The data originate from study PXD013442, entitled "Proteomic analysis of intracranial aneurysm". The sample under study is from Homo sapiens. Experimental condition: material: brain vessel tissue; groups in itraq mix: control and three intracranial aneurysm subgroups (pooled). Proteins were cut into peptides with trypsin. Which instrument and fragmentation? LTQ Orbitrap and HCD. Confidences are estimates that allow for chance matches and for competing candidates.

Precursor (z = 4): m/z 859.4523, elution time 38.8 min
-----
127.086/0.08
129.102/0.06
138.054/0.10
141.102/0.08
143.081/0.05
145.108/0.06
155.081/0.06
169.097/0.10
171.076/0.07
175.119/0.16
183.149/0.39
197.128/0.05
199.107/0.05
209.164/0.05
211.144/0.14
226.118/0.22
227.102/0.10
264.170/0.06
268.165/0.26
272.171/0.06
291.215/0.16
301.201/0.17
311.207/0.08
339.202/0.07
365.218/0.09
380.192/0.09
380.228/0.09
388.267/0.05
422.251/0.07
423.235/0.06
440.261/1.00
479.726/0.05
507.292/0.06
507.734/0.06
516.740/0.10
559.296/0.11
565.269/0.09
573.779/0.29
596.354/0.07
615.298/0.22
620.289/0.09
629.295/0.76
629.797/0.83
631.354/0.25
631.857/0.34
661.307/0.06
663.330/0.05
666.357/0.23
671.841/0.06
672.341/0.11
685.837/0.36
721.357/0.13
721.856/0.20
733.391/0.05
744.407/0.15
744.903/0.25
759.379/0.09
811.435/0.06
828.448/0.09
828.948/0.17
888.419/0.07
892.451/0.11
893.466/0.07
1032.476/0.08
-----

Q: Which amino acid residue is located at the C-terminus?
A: Residue: arginine (R).

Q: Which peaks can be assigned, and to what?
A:
int(GP-CO): 127.086
int(AP-CO): 141.102
cleaved tag: 145.108
int(GP): 155.081
int(AP): 169.097
y1: 175.119
int(PL-CO): 183.149
int(PE-CO): 199.107
int(PL): 211.144
int(PQ): 226.118
int(PE): 227.102
int(PLG): 268.165
int(PQL): 339.202
b5++: 380.192
y4-H2O: 422.251
y4-NH3: 423.235
y4: 440.261
int(PQLAP): 507.292
b8-H2O++: 507.734
b8++: 516.740
b3: 559.296
b9++: 565.269
int(PEPK(+144.10)): 596.354
b10-H2O++: 620.289
b10++: 629.295
b10++ isotope: 629.797
y10++: 631.354
y10++ isotope: 631.857
y6: 666.357
b11++: 685.837
b12++: 721.357
b12++ isotope: 721.856
y12++: 744.407
y12++ isotope: 744.903
b5: 759.379
y14++: 828.448
b6: 888.419
y8: 892.451
b8: 1032.476

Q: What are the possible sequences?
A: (+144.10)-REEAEESGPQLAPLGAPAPEPK(+144.10)PEPEPPAR [0.99]

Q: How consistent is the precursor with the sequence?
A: The expected m/z is 859.4503, making the error +2.3 ppm.

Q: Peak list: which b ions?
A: b3, b5, b6, b8, b9, b10, b11 and b12.

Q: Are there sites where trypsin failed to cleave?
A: Count: 1. Location: after R1.

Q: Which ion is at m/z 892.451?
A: Peak m/z 892.451 -> y8: the last 8 residues (PEPEPPAR), charge 1+.